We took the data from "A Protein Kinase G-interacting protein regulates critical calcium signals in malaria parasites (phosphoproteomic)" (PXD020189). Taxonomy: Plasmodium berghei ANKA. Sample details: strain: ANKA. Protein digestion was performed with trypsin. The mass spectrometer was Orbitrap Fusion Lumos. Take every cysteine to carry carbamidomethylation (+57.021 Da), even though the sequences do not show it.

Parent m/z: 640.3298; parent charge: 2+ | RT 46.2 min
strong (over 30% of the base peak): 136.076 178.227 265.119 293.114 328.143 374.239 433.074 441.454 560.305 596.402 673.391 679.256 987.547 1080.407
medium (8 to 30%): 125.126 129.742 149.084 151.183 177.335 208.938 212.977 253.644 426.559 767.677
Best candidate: YENTVLGENIK
Chance of being right: 0.90
Calculated monoisotopic mass: 1278.6456 Da
Error: -0.4 ppm
Fragment matches:
| m/z | ion |
|---|---|
| 374.239 | y3 |
| 560.305 | y5 |
| 673.391 | y6 |
| 987.547 | y9 |
| 293.114 | b2 |
| 265.119 | a2 |
| 136.076 | Imm-Y |